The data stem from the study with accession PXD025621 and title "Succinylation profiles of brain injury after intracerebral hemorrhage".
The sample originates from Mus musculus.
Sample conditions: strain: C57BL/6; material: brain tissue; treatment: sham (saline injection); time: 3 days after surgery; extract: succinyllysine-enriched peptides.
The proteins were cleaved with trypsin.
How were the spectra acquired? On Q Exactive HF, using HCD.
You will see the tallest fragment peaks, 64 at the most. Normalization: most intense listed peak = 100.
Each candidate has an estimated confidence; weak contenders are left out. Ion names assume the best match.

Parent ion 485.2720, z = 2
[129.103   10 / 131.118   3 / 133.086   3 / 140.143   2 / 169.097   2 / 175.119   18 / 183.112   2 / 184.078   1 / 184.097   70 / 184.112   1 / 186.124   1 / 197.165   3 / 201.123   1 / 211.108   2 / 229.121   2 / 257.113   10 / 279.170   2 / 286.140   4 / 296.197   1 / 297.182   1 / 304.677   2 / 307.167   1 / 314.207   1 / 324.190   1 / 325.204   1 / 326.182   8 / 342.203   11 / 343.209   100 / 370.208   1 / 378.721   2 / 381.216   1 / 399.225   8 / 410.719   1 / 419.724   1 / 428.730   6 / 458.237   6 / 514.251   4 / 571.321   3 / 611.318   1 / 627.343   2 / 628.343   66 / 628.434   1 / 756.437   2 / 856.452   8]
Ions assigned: internal PA = 169.097, y1 = 175.119, internal LD-CO = 201.123, internal LD = 229.121, internal K[Succinyl]G = 286.140, a2 = 314.207, b2-H2O = 324.190, y3-NH3 = 326.182, b2 = 342.203, y3 = 343.209, b3-H2O = 381.216, b3 = 399.225, y7-H2O++ = 419.724, y7++ = 428.730, y4 = 458.237, internal K[Succinyl]GLD = 514.251, y5 = 571.321, y6-NH3 = 611.318, y6 = 628.343, y7 = 856.452
Rank 1: LK[Succinyl]GLDPAR, 0.90
Molecular formula: C42H72N12O14 | Calculated mass: 968.5291 Da | Share of listed intensity explained: 67% | Bond coverage: 6 of 7 | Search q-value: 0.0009 | Source protein: Malate dehydrogenase, mitochondrial (Mdh2, P08249) | Specificity: one end was not made by the enzyme | Residues the ladder does not order: P6-A7